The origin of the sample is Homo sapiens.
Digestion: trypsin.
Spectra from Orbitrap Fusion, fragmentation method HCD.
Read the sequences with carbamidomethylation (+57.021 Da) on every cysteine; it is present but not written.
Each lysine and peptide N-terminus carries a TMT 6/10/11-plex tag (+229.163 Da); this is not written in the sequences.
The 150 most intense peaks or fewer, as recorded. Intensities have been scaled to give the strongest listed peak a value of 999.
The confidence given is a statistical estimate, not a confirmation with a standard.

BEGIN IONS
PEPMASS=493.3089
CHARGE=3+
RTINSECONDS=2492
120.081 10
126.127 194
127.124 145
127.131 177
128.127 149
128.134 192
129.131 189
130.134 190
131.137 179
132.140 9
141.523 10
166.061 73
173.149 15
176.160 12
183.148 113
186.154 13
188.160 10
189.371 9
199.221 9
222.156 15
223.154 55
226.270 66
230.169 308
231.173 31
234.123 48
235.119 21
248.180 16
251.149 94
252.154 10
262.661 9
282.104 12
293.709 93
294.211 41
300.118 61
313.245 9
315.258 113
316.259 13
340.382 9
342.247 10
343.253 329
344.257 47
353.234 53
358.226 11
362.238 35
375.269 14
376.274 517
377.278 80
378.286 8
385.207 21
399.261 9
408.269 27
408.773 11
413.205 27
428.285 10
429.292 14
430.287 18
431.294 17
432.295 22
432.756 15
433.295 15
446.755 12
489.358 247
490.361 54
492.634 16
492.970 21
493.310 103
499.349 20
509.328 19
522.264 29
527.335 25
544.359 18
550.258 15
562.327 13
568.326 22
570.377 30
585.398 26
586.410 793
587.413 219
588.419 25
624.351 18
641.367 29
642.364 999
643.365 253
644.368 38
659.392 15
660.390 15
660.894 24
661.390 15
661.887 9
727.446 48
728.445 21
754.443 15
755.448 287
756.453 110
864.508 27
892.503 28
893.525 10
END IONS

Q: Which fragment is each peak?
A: y1 +K (376.274) | y2 +I (489.358) | y3 +P (586.410) | y3++ (293.709) | y4++ +H (362.238) | b1 +L (343.253) | b3 +PS (527.335) | b4 +D (642.364) | b5 +L (755.448) | b6 +H (892.503) | b6++ (446.755) | b3-H2O (509.328) | b4-H2O (624.351) | a1 (315.258) | a6 (864.508) | precursor+++ (493.310) | internal LH-CO (223.154) | internal HP (235.119) | internal LH (251.149) | internal PSD (300.118) | internal PSDLH (550.258) | whole tag (230.169) | reporter ion (126.127) | reporter ion (127.124) | reporter ion (127.131) | reporter ion (128.127) | reporter ion (128.134) | reporter ion (129.131) | reporter ion (130.134) | reporter ion (131.137) | reporter ion isotope (132.140) | whole tag isotope (231.173) | internal LH isotope (252.154) | y3++ isotope (294.211) | a1 isotope (316.259) | b1 isotope (344.257) | y1 isotope (377.278) | y2 isotope (490.361) | y3 isotope (587.413) | y3 2nd isotope (588.419) | b4 isotope (643.365) | b4 2nd isotope (644.368) | b5 isotope (756.453)

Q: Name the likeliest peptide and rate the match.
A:
* LPSDLHPIK [0.99]